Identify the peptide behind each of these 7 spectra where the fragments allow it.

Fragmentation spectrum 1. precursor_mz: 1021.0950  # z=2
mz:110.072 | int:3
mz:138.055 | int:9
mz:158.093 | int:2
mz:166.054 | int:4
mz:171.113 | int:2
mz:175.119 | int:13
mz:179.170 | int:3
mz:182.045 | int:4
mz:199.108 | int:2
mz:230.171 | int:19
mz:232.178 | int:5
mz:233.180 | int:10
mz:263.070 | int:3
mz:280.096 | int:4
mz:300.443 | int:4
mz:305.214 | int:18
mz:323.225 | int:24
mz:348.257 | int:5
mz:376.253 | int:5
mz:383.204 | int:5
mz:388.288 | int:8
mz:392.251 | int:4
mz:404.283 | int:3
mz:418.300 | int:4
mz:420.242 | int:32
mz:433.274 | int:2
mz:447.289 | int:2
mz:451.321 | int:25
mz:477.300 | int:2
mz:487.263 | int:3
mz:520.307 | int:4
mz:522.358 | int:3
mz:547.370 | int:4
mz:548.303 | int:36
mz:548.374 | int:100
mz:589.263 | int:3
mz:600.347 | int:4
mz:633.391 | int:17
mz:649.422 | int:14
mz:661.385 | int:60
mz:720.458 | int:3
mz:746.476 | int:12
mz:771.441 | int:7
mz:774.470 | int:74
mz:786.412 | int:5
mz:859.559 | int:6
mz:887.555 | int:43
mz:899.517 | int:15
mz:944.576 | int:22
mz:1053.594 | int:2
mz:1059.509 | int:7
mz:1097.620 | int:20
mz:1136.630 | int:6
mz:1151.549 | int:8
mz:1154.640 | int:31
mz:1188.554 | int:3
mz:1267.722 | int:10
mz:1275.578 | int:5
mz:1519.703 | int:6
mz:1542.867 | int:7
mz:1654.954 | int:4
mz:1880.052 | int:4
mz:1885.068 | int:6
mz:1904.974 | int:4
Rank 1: [TMTpro]-DQLLLGP[Oxidation]TYATPK[TMTpro]
Certainty: less likely, 35%
Fragment assignments:
- 171.113: LG internal
- 199.108: TP internal
- 305.214: intact tag
- 392.251: a1
- 420.242: b1
- 451.321: y1
- 520.307: a2
- 548.303: b2
- 548.374: y2
- 633.391: a3
- 649.422: y3
- 661.385: b3
- 720.458: y4
- 746.476: a4
- 774.470: b4
- 859.559: a5
- 887.555: b5
- 944.576: b6
- 1097.620: y7
- 1136.630: y8-18
- 1154.640: y8
- 1267.722: y9

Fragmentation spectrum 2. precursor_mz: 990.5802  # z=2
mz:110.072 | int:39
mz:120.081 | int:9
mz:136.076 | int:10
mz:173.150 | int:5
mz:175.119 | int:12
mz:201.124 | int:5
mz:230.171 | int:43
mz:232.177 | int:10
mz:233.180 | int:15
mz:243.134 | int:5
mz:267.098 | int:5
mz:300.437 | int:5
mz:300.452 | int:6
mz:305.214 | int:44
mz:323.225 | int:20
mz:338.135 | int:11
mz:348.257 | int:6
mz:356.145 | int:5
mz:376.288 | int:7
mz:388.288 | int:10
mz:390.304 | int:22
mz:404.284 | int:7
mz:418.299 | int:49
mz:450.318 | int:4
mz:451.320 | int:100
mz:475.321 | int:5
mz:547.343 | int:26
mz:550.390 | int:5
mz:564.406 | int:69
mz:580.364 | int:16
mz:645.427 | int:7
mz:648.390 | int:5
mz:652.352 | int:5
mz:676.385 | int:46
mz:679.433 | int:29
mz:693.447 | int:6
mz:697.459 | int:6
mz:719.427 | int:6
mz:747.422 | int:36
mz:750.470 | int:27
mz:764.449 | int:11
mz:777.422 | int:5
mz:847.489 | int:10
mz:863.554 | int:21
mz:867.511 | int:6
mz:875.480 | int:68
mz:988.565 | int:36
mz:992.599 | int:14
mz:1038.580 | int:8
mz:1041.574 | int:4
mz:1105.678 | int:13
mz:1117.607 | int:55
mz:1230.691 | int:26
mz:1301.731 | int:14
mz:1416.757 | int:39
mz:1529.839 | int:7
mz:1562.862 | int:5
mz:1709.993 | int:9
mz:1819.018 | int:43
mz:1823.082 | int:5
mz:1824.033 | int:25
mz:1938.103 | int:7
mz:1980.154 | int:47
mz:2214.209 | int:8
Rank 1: [TMTpro]-LQ[Deamidated]EAQLELADIK[TMTpro]
Certainty: almost certain, 99%
Fragment assignments:
- 243.134: LE internal
- 305.214: intact tag
- 390.304: a1
- 418.299: b1
- 451.320: y1
- 547.343: b2
- 564.406: y2
- 648.390: a3
- 676.385: b3
- 679.433: y3
- 719.427: a4
- 747.422: b4
- 750.470: y4
- 847.489: a5
- 863.554: y5
- 875.480: b5
- 988.565: b6
- 992.599: y6
- 1105.678: y7
- 1117.607: b7
- 1230.691: b8
- 1301.731: b9
- 1416.757: b10
- 1529.839: b11
- 1562.862: y11
- 1980.154: parent

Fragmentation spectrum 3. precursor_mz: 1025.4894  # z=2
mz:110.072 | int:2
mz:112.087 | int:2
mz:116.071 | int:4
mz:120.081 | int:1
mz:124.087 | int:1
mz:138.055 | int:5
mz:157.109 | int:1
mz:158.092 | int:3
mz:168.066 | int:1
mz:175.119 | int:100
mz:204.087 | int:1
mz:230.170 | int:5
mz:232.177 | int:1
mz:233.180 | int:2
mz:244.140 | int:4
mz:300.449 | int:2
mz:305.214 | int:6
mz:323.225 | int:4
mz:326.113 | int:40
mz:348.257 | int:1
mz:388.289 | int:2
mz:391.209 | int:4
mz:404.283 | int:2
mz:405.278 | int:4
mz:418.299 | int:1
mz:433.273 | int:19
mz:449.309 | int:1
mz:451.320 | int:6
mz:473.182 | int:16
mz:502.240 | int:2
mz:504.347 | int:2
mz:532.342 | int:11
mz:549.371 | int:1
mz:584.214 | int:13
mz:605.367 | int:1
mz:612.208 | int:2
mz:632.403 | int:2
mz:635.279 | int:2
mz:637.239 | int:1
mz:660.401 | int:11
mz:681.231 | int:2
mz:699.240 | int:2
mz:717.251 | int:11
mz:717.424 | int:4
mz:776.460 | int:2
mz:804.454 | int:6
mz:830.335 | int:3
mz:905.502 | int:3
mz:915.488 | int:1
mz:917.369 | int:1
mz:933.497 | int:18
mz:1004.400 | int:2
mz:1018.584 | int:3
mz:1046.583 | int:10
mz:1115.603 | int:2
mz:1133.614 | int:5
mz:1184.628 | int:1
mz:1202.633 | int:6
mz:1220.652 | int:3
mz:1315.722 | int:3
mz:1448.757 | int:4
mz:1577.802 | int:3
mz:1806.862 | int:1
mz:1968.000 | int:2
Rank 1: [+304.2071]-QVQGSEISSIDEFC[+47.9847]R
Certainty: about even, 40%
Fragment assignments:
- 112.087: immonium R-17
- 120.081: immonium F
- 157.109: y1-18
- 158.092: y1-17
- 175.119: y1
- 305.214: intact tag
- 326.113: y2
- 405.278: a1
- 433.273: b1
- 473.182: y3
- 504.347: a2
- 532.342: b2
- 584.214: y4-18
- 632.403: a3
- 660.401: b3
- 699.240: y5-18
- 717.251: y5
- 717.424: b4
- 776.460: a5
- 804.454: b5
- 830.335: y6
- 905.502: a6
- 915.488: b6-18
- 917.369: y7
- 933.497: b6
- 1004.400: y8
- 1018.584: a7
- 1046.583: b7
- 1115.603: b8-18
- 1133.614: b8
- 1202.633: b9-18
- 1220.652: b9
- 1315.722: b10-18
- 1448.757: b11
- 1577.802: b12

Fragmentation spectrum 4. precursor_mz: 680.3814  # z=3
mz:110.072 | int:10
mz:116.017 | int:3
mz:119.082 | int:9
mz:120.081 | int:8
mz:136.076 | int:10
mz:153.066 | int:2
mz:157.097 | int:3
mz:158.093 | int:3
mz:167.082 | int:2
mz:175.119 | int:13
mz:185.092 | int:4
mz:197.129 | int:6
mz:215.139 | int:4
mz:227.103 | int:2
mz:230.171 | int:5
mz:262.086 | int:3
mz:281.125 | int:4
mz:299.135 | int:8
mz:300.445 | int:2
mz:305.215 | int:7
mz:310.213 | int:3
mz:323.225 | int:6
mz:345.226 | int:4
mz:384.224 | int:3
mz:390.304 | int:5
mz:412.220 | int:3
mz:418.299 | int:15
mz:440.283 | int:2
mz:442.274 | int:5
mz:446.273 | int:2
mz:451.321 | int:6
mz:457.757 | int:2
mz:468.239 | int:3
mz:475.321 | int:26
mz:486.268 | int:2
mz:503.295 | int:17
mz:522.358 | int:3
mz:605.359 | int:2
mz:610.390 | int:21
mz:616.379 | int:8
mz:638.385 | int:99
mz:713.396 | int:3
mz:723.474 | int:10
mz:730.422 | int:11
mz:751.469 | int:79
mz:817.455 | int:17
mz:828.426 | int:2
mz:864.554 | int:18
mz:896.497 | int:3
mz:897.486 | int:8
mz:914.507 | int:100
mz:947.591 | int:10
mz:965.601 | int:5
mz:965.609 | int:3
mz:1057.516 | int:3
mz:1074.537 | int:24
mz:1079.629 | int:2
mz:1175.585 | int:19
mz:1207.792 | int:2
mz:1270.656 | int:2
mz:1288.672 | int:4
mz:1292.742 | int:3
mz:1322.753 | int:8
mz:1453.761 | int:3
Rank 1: [+304.2071]-LGYLVTC[+71.0371]PSNLGTGLR
Certainty: about even, 40%
Close rivals: [+304.2071]-LGYVLTC[+71.0371]PSNLGTGLR, less likely, 35%
These differ by one swap of neighbours.
Fragment assignments for the leading candidate:
- 136.076: immonium Y
- 157.097: PS-28 internal
- 158.093: y1-17
- 167.082: PS-18 internal
- 175.119: y1
- 185.092: PS internal
- 281.125: PSN-18 internal
- 299.135: PSN internal
- 305.215: intact tag
- 345.226: y3
- 390.304: a1
- 412.220: PSNL internal
- 418.299: b1
- 446.273: y4
- 457.757: y9^2+
- 475.321: b2
- 486.268: y5-17
- 503.295: y5
- 610.390: a3
- 616.379: y6
- 638.385: b3
- 713.396: y7-17
- 723.474: a4
- 730.422: y7
- 751.469: b4
- 817.455: y8
- 896.497: y9-18
- 897.486: y9-17
- 914.507: y9
- 1270.656: y12-18
- 1288.672: y12

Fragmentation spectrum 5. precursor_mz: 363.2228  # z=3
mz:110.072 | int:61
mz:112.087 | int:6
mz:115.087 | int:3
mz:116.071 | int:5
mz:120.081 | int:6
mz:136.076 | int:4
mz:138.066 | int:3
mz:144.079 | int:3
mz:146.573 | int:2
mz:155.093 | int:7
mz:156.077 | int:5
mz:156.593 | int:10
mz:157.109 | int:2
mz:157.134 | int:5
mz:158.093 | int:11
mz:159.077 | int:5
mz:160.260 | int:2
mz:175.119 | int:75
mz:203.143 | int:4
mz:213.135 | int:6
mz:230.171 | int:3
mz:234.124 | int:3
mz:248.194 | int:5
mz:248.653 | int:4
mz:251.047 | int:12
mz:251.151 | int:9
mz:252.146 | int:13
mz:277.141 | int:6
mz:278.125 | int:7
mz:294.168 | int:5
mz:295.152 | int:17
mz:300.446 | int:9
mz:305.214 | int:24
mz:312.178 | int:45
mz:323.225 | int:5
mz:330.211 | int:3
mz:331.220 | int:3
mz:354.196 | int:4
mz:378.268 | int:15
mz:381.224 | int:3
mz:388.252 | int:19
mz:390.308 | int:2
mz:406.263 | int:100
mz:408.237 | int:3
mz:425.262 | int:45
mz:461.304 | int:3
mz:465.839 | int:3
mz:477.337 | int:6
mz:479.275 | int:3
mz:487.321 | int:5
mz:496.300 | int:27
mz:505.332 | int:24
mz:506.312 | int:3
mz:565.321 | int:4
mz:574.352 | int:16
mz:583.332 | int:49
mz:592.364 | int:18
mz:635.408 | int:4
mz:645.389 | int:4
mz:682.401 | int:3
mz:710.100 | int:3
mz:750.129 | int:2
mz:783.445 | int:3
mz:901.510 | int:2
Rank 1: [TMTpro]-TVSALHR
Certainty: almost certain, 99%
Fragment assignments:
- 110.072: immonium H
- 112.087: immonium R-17
- 156.593: y2^2+
- 157.109: y1-18
- 158.093: y1-17
- 159.077: SA internal
- 175.119: y1
- 213.135: y3^2+
- 248.653: y4^2+
- 251.151: LH internal
- 294.168: y2-18
- 295.152: y2-17
- 305.214: intact tag
- 312.178: y2
- 378.268: a1
- 406.263: b1
- 408.237: y3-17
- 425.262: y3
- 477.337: a2
- 479.275: y4-17
- 487.321: b2-18
- 496.300: y4
- 505.332: b2
- 565.321: y5-18
- 574.352: b3-18
- 583.332: y5
- 592.364: b3
- 645.389: b4-18
- 682.401: y6

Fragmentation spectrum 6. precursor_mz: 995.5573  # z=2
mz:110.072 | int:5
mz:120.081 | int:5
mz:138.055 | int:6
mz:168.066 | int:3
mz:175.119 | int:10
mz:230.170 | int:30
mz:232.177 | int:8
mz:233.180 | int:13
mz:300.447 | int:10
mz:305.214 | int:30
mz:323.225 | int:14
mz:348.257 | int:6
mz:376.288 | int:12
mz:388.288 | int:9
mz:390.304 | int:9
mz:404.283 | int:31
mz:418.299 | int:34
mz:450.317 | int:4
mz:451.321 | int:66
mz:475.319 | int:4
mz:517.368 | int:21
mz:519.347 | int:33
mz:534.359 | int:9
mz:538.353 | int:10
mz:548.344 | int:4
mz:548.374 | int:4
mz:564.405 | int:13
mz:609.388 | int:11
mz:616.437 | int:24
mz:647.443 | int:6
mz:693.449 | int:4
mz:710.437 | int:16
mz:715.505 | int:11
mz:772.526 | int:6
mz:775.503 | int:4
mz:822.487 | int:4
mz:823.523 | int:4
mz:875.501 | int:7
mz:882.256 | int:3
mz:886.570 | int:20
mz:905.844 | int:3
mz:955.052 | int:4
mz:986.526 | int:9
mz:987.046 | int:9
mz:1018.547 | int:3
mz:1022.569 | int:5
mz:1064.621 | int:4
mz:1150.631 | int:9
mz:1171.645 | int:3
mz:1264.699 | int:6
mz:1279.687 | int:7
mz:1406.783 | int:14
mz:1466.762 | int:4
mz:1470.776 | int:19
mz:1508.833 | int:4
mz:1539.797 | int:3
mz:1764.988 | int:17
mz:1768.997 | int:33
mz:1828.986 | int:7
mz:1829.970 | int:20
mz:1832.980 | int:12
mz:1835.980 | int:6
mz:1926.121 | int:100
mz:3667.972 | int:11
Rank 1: [TMTpro]-LTPQMFQQLM[Oxidation]K[TMTpro] isolated at M+1
Certainty: about even, 50%
Close rivals: [TMTpro]-LTPQMFQQ[Deamidated]LM[Oxidation]K[TMTpro], less likely, 35%
The extra dalton could be deamidation or an isotope peak.
Fragment assignments for the leading candidate:
- 120.081: immonium F
- 305.214: intact tag
- 390.304: a1
- 418.299: b1
- 451.321: y1
- 519.347: b2
- 534.359: y2-64
- 647.443: y3-64
- 775.503: y4-64
- 875.501: b5
- 1022.569: b6
- 1150.631: b7
- 1406.783: y9-64
- 1470.776: y9

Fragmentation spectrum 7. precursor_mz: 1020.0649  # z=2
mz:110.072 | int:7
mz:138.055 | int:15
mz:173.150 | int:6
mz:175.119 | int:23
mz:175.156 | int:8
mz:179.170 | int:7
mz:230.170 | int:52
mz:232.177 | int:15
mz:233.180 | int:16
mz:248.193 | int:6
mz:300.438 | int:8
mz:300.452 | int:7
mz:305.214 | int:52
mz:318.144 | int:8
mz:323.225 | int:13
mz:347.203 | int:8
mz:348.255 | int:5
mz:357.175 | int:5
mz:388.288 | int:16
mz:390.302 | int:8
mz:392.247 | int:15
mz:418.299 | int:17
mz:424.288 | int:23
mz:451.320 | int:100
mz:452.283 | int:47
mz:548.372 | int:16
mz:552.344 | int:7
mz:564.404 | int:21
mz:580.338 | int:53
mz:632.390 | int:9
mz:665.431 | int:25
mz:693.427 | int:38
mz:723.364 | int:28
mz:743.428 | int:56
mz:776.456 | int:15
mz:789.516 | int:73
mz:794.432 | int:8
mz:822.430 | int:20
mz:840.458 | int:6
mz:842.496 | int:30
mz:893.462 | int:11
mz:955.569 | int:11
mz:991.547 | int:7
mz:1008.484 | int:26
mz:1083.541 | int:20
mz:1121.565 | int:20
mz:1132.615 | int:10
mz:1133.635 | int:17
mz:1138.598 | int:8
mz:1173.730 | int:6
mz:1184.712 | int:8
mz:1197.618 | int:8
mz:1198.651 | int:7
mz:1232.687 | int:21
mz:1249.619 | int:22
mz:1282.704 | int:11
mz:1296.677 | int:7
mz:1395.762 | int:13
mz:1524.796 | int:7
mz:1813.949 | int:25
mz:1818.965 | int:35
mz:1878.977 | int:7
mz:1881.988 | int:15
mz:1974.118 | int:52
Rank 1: [TMTpro]-FQIM[Oxidation]NEIVYEK[TMTpro] isolated at M+1
Certainty: almost certain, 99%
Fragment assignments:
- 305.214: intact tag
- 357.175: NEI internal
- 424.288: a1
- 451.320: y1
- 452.283: b1
- 552.344: a2
- 580.338: b2
- 665.431: a3
- 693.427: b3
- 743.428: y3
- 776.456: b4-64
- 840.458: b4
- 842.496: y4
- 955.569: y5
- 1083.541: b6
- 1198.651: y7

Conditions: The sample was obtained from Homo sapiens. The study seeks molecular signatures of myocardial recovery (reverse remodeling) after left ventricular assist device support in heart failure. Paired pre- and post-LVAD myocardial samples from responders and non-responders, plus non-failing control hearts, were profiled by RNA-seq and TMT proteomics and phosphoproteomics, with follow-up in rodent cardiomyocytes and engineered heart tissues. enzyme=trypsin. Run on Q Exactive HF-X. Where isotope peaks gave a fragment's charge, it was converted to its singly charged m/z.